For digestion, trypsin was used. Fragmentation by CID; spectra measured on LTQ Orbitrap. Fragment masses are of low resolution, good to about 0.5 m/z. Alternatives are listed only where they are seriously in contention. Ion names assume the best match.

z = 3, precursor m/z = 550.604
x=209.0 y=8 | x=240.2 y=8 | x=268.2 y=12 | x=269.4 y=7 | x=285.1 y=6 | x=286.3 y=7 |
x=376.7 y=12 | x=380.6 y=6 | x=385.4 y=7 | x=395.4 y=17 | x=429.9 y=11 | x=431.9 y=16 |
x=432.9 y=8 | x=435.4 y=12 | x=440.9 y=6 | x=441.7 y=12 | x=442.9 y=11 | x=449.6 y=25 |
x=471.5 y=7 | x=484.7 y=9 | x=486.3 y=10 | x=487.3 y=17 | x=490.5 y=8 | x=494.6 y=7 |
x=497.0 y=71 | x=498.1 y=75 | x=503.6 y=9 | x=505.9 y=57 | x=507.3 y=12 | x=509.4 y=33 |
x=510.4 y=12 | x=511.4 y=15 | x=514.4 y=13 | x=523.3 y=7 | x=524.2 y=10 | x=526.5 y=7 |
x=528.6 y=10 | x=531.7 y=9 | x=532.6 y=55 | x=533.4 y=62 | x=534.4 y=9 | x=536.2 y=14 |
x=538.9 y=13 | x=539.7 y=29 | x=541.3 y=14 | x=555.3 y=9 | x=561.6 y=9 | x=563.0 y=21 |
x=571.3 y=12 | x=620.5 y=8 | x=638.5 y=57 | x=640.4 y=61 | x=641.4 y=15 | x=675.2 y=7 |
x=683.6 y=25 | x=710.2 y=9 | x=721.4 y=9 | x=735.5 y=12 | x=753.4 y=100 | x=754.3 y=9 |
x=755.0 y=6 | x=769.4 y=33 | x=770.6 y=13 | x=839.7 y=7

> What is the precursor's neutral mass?
Neutral mass: 1648.790 Da; formula: (m/z − 1.00728) × 3.

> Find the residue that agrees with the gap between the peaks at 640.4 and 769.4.
Gap of 129.0 observed, consistent with residue mass 129.0 for glutamate (E).

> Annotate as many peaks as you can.
395.4 [y3]; 509.4 [y4]; 638.5 [y5]; 753.4 [y6]; 505.9 [y8(2+)]; 683.6 [y11(2+)]; 285.1 [b2]; 511.4 [b4]; 640.4 [b5]; 769.4 [b6]; 385.4 [b6(2+)]; 449.6 [b7(2+)]; 571.3 [b9(2+)]; 710.2 [b11(2+)]; 268.2 [b2-NH3]; 510.4 [y4 iso1]; 641.4 [b5 iso1]; 754.3 [y6 iso1]; 770.6 [b6 iso1]

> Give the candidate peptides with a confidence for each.
KRPEEEKDENYGR (0.99)

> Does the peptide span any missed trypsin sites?
Count: 2. Location: after K1 and K7.

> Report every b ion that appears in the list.
b2, b4, b5, b6, b7, b9 and b11.

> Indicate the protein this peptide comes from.
Sciellin (SCEL, O95171), residues 48 to 60.

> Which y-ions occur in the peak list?
y3, y4, y5, y6, y8 and y11.